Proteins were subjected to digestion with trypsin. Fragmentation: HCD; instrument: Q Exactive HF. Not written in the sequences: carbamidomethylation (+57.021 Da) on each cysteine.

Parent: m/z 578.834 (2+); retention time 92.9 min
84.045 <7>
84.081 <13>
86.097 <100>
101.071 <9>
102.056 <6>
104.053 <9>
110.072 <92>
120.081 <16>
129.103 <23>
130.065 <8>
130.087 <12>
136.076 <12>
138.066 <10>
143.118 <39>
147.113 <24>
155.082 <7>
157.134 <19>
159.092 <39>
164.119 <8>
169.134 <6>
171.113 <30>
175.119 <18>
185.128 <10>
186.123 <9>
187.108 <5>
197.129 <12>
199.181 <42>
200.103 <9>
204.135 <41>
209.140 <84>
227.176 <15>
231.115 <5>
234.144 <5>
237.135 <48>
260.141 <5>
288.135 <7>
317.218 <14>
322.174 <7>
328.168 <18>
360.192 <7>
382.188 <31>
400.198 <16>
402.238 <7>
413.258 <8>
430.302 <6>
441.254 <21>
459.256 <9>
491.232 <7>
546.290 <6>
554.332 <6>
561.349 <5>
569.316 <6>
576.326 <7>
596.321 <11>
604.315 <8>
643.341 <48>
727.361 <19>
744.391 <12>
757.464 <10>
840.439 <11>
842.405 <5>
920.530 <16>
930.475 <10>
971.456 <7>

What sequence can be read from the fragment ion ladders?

The precursor at m/z 578.834, charge 2+, has a neutral mass of 1155.653 Da.

y ions in order from the C-terminus, measured from water plus a proton (19.018):
y1 147.113: +128.095 = K
y2 204.135: +57.022 = G
y3 317.218: +113.083 = L/I
y4 430.302: +113.084 = L/I
y? 757.464: +327.162 = an unassigned stretch
y? 920.530: +163.066 = Y
From: last y ion; to: whole peptide (MH+); difference: 236.13 = a mass that would fit H + V

b series (read from the N-terminus; start 1.007, a proton):
b2 237.135: +236.128 = a mass that would fit H + V
b3 400.198: +163.063 = Y
b5 596.321: +196.123 = a mass that would fit P + V
b6 727.361: +131.040 = M
b7 840.439: +113.078 = L/I
Going from the last b ion to the whole peptide (MH+ minus water): 298.21 = an unassigned stretch

Partial sequence: [236.128]Y[196.123]MLLGK. L stands for leucine or isoleucine, which have the same mass.

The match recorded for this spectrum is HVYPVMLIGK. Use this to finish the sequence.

HV weighs 236.127, for the gap of 236.128.
PV weighs 196.121, for the gap of 196.123.
Its calculated mass is 1155.647 Da, and the precursor gives 1155.653.

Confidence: near certain, 99%
Explained peaks: [(147.113, "y1"), (204.135, "y2"), (317.218, "y3"), (430.302, "y4"), (757.464, "y7"), (920.530, "y8"), (237.135, "b2"), (400.198, "b3"), (596.321, "b5"), (727.361, "b6"), (840.439, "b7"), (129.103, "y1-H2O"), (130.087, "y1-NH3"), (186.123, "y2-H2O"), (187.108, "y2-NH3"), (382.188, "b3-H2O"), (209.140, "a2"), (143.118, "internal IG-CO"), (169.134, "internal PV-CO"), (171.113, "internal IG"), (197.129, "internal PV"), (199.181, "internal LI-CO"), (227.176, "internal LI"), (231.115, "internal VM"), (328.168, "internal PVM"), (360.192, "internal VYP"), (441.254, "internal PVML"), (491.232, "internal YPVM"), (84.081, "immonium K-NH3"), (86.097, "immonium L/I"), (104.053, "immonium M"), (110.072, "immonium H"), (136.076, "immonium Y")]